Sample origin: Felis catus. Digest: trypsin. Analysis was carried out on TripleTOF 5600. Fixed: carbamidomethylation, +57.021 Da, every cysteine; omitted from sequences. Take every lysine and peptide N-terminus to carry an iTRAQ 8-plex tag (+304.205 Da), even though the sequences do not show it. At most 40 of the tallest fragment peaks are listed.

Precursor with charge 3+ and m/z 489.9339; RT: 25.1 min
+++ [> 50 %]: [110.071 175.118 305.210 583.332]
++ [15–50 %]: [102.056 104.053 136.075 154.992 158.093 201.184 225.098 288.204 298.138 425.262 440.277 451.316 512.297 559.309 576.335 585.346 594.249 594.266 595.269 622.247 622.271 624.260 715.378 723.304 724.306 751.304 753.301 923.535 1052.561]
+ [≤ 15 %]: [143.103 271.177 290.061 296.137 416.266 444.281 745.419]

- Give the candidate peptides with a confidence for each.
  RDFSLEQLR
Confidence in the match: highly likely

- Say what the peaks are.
  y1	175.118
y2	288.204
y3	416.266
y6	745.419
b2	576.335
b5	923.535
b6	1052.561
y1-NH3	158.093
y2-NH3	271.177
b2-NH3	559.309
Imm-E	102.056
intact tag	305.210

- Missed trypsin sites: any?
  1, namely after R1.